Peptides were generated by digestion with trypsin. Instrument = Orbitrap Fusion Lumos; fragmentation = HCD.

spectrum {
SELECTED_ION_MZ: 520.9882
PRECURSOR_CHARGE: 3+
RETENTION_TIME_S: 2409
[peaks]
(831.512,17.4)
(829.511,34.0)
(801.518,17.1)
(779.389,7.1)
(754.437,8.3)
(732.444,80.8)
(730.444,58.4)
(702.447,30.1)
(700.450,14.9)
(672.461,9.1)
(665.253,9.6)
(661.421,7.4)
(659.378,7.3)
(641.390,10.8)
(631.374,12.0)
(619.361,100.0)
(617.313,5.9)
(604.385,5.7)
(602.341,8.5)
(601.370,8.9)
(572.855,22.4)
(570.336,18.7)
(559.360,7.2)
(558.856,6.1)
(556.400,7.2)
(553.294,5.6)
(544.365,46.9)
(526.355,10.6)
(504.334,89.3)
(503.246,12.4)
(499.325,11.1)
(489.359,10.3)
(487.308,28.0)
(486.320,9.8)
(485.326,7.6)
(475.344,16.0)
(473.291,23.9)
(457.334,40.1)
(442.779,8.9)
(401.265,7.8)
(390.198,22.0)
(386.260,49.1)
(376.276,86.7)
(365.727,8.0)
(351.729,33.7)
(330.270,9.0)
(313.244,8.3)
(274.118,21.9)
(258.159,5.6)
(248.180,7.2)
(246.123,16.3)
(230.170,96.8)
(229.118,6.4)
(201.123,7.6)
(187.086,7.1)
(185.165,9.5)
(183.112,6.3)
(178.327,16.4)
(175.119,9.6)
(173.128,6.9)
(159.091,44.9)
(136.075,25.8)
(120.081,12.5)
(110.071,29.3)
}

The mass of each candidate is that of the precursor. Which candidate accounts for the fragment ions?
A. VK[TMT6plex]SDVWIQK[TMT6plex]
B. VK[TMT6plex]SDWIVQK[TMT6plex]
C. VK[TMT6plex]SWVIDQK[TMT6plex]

C, i.e. VK[TMT6plex]SWVIDQK[TMT6plex].

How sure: 0.99
Assignments: 376.276 [y1] | 504.334 [y2] | 619.361 [y3] | 732.444 [y4] | 831.512 [y5] | 457.334 [b2] | 544.365 [b3] | 730.444 [b4] | 365.727 [b4^2] | 829.511 [b5] | 486.320 [y2-18] | 487.308 [y2-17] | 526.355 [b3-18] | 702.447 [a4] | 801.518 [a5] | 201.123 [int ID-28] | 229.118 [int ID] | 246.123 [int SW-28] | 274.118 [int SW] | 631.374 [int K[TMT6plex]SW] | 159.091 [Imm-W] | 230.170 [tag ion]